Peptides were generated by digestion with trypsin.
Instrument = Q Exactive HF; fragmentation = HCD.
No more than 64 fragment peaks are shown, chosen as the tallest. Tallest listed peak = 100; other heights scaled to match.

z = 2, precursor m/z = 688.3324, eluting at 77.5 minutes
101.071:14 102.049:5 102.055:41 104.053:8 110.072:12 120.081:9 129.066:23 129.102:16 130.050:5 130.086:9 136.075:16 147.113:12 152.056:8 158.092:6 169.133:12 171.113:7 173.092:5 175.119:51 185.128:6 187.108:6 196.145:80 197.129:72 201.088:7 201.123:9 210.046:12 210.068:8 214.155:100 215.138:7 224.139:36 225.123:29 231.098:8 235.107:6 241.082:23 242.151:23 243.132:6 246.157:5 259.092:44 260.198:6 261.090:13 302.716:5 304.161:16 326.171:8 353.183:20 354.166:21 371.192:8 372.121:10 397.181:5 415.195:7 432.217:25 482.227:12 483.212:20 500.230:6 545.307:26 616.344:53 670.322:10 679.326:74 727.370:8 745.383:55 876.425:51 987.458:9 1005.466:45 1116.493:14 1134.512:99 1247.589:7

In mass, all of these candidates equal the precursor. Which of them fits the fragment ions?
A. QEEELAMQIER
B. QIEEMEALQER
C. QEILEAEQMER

Answer: B (QIEEMEALQER).

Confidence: 0.99
What each peak is: [(101.071, "a1"), (102.055, "immonium E"), (104.053, "immonium M"), (158.092, "y1-NH3"), (173.092, "int(EA-CO)"), (175.119, "y1"), (185.128, "int(AL)"), (201.088, "int(EA)"), (214.155, "a2"), (215.138, "int(IE-CO)"), (224.139, "b2-H2O"), (225.123, "b2-NH3"), (231.098, "int(EE-CO)"), (241.082, "int(EE-H2O)"), (242.151, "b2"), (243.132, "int(IE)"), (259.092, "int(EE)"), (261.090, "int(EM)"), (304.161, "y2"), (353.183, "b3-H2O"), (354.166, "b3-NH3"), (371.192, "b3"), (415.195, "y3-NH3"), (432.217, "y3"), (482.227, "b4-H2O"), (483.212, "b4-NH3"), (500.230, "b4"), (545.307, "y4"), (616.344, "y5"), (679.326, "precursor-H2O++"), (727.370, "y6-H2O"), (745.383, "y6"), (876.425, "y7"), (987.458, "y8-H2O"), (1005.466, "y8"), (1116.493, "y9-H2O"), (1134.512, "y9"), (1247.589, "y10")]